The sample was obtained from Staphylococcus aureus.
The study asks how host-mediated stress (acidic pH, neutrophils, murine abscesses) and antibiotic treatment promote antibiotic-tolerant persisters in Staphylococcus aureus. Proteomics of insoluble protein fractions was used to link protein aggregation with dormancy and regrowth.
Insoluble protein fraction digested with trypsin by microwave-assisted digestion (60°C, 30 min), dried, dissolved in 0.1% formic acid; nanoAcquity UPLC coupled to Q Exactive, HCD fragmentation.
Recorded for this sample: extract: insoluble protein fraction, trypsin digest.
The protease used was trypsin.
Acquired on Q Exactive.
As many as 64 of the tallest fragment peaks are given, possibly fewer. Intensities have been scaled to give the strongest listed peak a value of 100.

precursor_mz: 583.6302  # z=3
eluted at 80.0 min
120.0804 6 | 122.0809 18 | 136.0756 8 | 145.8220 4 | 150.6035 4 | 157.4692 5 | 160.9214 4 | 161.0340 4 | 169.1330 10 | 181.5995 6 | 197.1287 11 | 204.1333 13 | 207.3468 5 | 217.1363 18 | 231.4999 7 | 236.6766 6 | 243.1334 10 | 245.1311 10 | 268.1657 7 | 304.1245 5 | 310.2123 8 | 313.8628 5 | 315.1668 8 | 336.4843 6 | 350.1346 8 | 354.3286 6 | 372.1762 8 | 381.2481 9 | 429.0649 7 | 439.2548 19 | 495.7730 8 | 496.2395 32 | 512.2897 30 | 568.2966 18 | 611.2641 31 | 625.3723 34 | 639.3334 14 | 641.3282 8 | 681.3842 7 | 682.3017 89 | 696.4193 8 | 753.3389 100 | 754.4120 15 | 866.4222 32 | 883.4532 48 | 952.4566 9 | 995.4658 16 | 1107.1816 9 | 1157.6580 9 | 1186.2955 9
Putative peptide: MIAPVLEELAADYEGK (99%)
Mods: none; Formula: C78H125N17O26S; Calculated monoisotopic mass: 1747.8702 Da; Precursor error: -0.8 ppm; Stretches of unproven order: M1-I2, A3-V5, Y13-E14, G15-K16
Annotation: 136.0756 imm Y, 169.1330 int PV-CO, 197.1287 int PV, 204.1333 y2+, 217.1363 a2+, 243.1334 int LE, 245.1311 b2+, 268.1657 int APV, 310.2123 int PVL, 315.1668 y3-H2O+, 350.1346 int ADY, 372.1762 int LEE, 381.2481 int IAPV, 439.2548 int PVLE, 496.2395 y4+, 512.2897 b5+, 568.2966 int PVLEE, 611.2641 y5+, 625.3723 b6+, 681.3842 int PVLEEL, 682.3017 y6+, 753.3389 y7+, 754.4120 b7+, 866.4222 y8+, 883.4532 b8+, 995.4658 y9+